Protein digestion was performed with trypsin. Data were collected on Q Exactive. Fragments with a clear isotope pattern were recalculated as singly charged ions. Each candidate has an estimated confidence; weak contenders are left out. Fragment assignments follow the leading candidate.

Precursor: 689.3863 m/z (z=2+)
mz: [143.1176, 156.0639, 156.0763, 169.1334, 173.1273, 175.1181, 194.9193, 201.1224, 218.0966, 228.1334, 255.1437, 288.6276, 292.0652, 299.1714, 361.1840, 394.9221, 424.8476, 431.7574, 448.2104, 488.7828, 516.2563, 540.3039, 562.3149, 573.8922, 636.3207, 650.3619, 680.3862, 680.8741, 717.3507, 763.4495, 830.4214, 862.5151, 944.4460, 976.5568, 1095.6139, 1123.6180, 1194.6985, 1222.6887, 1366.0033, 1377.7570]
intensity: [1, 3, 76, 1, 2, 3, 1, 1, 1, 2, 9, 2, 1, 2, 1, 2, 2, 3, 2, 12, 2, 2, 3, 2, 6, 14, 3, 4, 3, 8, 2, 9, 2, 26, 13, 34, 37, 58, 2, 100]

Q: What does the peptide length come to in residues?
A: Residue count: 12.

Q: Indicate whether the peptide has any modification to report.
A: No, nothing to report.

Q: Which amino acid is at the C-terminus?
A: H (histidine).

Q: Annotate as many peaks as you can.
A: 156.0763 -> y1 +H; 255.1437 -> y2 +V; 516.2563 -> y4 +NF; 650.3619 -> b6; 763.4495 -> b7 +I; 862.5151 -> b8 +V; 431.7574 -> b8++; 976.5568 -> b9 +N; 488.7828 -> b9++; 1123.6180 -> b10 +F; 562.3149 -> b10++; 1222.6887 -> b11 +V; 1194.6985 -> a11; 680.3862 -> parent-H2O++; 680.8741 -> parent-NH3++; 1377.7570 -> parent; 361.1840 -> internal-VNF

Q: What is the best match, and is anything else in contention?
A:
1. APIRPDIVNFVH	confident